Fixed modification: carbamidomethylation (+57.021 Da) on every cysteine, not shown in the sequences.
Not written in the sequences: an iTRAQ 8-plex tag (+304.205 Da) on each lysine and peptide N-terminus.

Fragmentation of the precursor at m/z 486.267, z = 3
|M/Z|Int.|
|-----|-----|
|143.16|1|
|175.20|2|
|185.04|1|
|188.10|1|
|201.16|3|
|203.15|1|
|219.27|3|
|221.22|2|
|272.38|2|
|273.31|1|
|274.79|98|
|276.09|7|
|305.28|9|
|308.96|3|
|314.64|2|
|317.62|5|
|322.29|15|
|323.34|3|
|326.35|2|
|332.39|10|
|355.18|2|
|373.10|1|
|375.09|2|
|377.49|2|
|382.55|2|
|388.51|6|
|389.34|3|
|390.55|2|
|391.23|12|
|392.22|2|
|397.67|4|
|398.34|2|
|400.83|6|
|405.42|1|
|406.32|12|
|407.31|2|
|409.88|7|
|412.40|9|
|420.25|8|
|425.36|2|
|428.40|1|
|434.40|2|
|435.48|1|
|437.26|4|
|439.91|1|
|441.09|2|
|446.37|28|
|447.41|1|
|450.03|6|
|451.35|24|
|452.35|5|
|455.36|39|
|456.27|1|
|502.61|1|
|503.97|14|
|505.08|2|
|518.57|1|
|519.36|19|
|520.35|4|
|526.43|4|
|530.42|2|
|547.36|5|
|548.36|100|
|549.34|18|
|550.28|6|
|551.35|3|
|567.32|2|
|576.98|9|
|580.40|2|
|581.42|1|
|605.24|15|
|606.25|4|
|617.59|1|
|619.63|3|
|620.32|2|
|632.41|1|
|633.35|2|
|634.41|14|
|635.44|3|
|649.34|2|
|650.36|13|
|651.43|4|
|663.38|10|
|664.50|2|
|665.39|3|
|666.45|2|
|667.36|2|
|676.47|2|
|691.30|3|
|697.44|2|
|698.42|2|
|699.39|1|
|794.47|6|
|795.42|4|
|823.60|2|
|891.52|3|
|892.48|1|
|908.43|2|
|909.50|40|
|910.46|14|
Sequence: TLDCDPK
Match probability: 0.99
PTMs: only the fixed ones
Monoisotopic mass: 1455.7853 Da
Neutral mass: 1455.779 Da
Peak assignments:
m/z 274.79: y2 2+
m/z 332.39: y3 2+
m/z 406.32: b1
m/z 407.31: b1 iso1
m/z 412.40: y4 2+
m/z 446.37: b5-H2O 2+
m/z 451.35: y1
m/z 452.35: y1 iso1
m/z 455.36: b5 2+
m/z 503.97: b6 2+
m/z 519.36: b2
m/z 520.35: b2 iso1
m/z 526.43: y6 2+
m/z 548.36: y2
m/z 549.34: y2 iso1
m/z 634.41: b3
m/z 635.44: b3 iso1
m/z 663.38: y3
m/z 664.50: y3 iso1
m/z 794.47: b4
m/z 795.42: b4 iso1
m/z 909.50: b5
m/z 910.46: b5 iso1

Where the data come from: The biological source of the sample is Rattus rattus. Sample details: material: INS-1E insulinoma cells; strain: INS-1E. Peptides were generated by digestion with trypsin. Spectra were acquired by CID fragmentation; the instrument was LTQ Orbitrap Velos. Low-resolution MS/MS; allow 0.5 m/z on fragment masses.